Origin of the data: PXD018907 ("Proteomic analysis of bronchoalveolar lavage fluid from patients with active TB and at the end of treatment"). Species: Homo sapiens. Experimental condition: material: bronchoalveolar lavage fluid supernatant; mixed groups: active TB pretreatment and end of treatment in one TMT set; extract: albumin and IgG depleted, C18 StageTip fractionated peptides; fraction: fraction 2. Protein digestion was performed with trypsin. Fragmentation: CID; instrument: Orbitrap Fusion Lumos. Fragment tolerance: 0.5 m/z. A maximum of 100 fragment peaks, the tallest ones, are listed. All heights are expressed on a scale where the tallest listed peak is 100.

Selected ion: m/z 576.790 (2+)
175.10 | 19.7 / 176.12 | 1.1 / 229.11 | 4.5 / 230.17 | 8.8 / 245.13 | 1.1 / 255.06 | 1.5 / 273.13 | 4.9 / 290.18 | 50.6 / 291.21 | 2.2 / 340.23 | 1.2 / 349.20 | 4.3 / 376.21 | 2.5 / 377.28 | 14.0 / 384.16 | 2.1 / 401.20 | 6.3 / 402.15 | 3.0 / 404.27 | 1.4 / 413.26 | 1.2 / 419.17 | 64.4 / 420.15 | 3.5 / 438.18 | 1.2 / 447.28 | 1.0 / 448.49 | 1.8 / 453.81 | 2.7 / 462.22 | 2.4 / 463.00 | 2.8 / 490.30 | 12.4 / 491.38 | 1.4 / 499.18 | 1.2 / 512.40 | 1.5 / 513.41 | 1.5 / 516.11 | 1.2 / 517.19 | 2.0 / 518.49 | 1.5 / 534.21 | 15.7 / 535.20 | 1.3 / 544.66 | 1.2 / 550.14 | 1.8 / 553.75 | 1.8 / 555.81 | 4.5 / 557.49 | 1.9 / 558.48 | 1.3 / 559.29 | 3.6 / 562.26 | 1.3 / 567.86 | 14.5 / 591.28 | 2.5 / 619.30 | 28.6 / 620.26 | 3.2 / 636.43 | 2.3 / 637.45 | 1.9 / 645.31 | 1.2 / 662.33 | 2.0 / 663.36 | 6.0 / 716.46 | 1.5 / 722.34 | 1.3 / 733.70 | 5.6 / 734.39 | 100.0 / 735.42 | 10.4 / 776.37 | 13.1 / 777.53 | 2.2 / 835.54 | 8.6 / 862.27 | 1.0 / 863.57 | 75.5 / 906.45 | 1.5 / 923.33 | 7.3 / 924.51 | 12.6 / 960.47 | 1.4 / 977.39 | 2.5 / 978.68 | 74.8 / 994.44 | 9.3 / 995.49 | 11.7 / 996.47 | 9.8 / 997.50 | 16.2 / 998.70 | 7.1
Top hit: [TMT6plex]-FLEN[Deamidated]EDR 99%
Monoisotopic mass: 1151.5662 Da; Matched intensity: 66%; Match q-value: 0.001; From protein: Alpha-1-antitrypsin (SERPINA1, P01009); Protein positions: 299-305; Observed mass: 1151.565 Da; Order not shown by the fragments: none
Ion assignments: [(734.39, "b4"), (863.57, "b5"), (419.17, "y3"), (290.18, "y2"), (619.30, "b3"), (175.10, "y1"), (534.21, "y4"), (567.86, "precursor-H2O(2+)"), (377.28, "b1"), (776.37, "y6"), (490.30, "b2"), (735.42, "b4 M+1"), (835.54, "a5"), (401.20, "y3-H2O"), (663.36, "y5"), (273.13, "y2-NH3"), (349.20, "a1"), (420.15, "y3 M+1"), (620.26, "b3 M+1"), (591.28, "a3"), (462.22, "a2"), (777.53, "y6 M+1"), (517.19, "y4-NH3"), (491.38, "b2 M+1"), (535.20, "y4 M+1")]